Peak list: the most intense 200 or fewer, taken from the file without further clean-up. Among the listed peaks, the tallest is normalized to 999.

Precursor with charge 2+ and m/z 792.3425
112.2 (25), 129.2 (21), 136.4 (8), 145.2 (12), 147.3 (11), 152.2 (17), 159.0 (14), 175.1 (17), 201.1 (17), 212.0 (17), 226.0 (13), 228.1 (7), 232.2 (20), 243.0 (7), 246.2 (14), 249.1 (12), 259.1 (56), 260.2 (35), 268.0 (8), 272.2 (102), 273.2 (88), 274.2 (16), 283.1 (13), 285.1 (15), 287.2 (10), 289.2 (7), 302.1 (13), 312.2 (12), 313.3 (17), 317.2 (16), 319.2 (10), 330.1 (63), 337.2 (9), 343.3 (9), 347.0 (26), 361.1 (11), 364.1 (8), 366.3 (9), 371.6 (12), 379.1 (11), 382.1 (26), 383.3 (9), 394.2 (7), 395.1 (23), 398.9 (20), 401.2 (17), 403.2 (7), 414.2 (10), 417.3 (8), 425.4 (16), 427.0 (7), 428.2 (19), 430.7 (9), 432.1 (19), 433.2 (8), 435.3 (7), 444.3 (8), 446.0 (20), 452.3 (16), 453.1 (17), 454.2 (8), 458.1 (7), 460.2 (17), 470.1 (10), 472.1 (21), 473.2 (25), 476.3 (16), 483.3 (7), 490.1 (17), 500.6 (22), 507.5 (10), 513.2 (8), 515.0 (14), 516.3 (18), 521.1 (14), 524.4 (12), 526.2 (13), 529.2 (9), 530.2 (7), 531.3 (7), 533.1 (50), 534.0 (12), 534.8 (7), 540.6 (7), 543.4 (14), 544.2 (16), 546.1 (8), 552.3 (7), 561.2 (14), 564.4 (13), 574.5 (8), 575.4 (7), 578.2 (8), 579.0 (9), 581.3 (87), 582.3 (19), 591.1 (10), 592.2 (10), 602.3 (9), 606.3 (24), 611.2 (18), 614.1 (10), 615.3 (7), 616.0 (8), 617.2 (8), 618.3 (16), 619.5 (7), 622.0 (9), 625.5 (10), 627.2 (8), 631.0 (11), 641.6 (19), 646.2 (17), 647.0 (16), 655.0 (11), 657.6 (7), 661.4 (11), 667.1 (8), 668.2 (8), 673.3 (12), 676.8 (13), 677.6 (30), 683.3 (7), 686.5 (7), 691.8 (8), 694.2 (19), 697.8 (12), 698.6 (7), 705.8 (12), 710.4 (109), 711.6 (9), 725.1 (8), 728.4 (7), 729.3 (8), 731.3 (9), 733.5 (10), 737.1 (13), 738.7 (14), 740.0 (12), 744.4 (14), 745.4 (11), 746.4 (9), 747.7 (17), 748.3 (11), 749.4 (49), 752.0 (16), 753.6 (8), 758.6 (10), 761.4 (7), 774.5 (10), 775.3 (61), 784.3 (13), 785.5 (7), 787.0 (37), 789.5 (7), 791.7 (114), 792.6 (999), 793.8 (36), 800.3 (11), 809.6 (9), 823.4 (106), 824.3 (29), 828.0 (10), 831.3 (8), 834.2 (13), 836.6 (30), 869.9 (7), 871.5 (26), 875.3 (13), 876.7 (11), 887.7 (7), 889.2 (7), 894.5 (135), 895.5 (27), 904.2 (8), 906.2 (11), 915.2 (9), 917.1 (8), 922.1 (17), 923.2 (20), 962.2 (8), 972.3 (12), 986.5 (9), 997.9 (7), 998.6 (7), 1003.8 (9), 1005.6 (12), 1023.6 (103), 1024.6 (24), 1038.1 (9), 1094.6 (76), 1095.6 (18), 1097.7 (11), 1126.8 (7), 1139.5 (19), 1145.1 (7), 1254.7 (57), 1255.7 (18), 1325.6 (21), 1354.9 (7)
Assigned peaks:
175.1 y1+
395.1 y3+
524.4 y4+
581.3 y5+
710.4 y6+
823.4 y7+
894.5 y8+
1023.6 y9+
1094.6 y10+
1254.7 y11+
1325.6 y12+
145.2 b2+
259.1 b3+
330.1 b4+
490.1 b5+
561.2 b6+
761.4 b8+
312.2 b4-H2O+
313.3 b4-NH3+
472.1 b5-H2O+
473.2 b5-NH3+
544.2 b6-NH3+
673.3 b7-NH3+
744.4 b8-NH3+
986.5 b10-NH3+
582.3 y5+ isotope
824.3 y7+ isotope
895.5 y8+ isotope
1024.6 y9+ isotope
1095.6 y10+ isotope
1255.7 y11+ isotope
Suggested sequence: SGNAC[Carbamidomethyl]AEALEGEGYR, 99%
PTMs: carbamidomethylation on C5
Elemental formula: C63H98N20O26S
Theoretical neutral mass: 1582.6682 Da
Mass error: +1.4 ppm
Intensity explained: 25%
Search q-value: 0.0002
Source protein: D-alanine--D-alanine ligase (ddl, A9VWV8)
Measured neutral mass: 1582.670 Da
Residues the ladder does not order: S1-G2, G13-Y14

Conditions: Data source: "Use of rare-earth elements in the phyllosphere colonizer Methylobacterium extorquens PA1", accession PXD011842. Sampled organism(s): Methylorubrum extorquens PA1. Experimental condition: strain: PA1; material: bacterial cells. Protein digestion was performed with trypsin. Instrument: Orbitrap Fusion; fragmentation: HCD. Expect fragment mass errors of up to 0.5 m/z.